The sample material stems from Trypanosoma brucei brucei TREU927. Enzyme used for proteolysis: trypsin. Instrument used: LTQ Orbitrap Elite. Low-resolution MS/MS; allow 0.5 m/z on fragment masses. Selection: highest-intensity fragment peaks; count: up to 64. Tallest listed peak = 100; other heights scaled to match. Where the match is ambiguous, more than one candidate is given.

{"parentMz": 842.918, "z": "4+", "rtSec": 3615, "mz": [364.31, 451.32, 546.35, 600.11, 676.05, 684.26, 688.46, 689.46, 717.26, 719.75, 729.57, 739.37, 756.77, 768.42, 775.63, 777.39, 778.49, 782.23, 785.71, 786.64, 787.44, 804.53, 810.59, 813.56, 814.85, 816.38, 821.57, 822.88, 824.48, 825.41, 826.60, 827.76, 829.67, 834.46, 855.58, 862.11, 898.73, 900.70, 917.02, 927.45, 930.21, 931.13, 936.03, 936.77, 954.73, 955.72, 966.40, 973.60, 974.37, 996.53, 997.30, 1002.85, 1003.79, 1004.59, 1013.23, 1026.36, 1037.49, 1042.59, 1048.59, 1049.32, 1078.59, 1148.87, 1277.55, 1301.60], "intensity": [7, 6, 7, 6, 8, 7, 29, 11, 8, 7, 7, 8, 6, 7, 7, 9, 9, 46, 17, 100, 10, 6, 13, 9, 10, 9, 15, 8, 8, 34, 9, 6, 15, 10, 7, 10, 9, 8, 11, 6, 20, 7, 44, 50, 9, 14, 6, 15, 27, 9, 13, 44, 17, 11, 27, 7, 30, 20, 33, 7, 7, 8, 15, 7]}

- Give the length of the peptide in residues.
  Residue count: 30.

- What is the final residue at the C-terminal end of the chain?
  R, that is, arginine.

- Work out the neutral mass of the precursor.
  3367.643 Da, where the mass equals 4 times (m/z − 1.00728).

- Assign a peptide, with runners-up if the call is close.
  LIHSLGFESDNMDNLLHDITTGEKPIESSR, confident

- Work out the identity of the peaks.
  364.31 = b3; 451.32 = b4; 546.35 = b5-H2O; 688.46 = y6; 689.46 = y6+i; 768.42 = b7; 785.71 = y14^2; 816.38 = y7; 898.73 = y16^2; 900.70 = b16^2; 917.02 = y24^3; 927.45 = y8-H2O; 936.03 = y25^3; 955.72 = y17^2; 966.40 = b9-H2O; 973.60 = y26^3; 1002.85 = y27^3 or y9; 1013.23 = y18^2; 1026.36 = b18^2; 1048.59 = y28^3; 1078.59 = y19^2; 1277.55 = b23^2

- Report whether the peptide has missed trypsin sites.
  Count: 0.